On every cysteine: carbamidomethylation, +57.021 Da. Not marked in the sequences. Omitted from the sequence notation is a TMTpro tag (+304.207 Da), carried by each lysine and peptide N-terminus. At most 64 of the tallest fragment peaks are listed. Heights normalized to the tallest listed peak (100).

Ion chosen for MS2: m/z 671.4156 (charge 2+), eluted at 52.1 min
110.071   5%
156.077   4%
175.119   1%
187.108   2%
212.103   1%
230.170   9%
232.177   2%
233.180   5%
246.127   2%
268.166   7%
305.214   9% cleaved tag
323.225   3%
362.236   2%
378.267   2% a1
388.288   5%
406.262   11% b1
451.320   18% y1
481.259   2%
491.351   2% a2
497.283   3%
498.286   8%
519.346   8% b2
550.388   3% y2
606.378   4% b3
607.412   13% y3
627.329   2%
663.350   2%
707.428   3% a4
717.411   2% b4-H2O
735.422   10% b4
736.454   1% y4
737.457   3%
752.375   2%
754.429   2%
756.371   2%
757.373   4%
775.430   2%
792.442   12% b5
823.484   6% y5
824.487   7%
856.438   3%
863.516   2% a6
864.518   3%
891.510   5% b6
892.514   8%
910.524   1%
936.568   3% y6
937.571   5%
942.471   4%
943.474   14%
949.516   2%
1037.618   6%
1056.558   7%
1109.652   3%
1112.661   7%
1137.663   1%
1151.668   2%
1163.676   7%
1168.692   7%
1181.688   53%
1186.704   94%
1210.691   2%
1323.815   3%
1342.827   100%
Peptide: TLSEGVK
ID confidence: 99%
Molecular formula: C47[13C]14H106N10[15N]4O18
Calculated monoisotopic mass: 1340.8161 Da
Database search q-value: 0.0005
Observed mass: 1340.817 Da
Order taken from the database: none

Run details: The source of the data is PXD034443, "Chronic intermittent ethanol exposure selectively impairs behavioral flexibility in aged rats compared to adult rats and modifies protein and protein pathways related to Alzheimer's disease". Origin (species): Rattus norvegicus. Digest: trypsin. For these measurements the instrument was Q Exactive HF.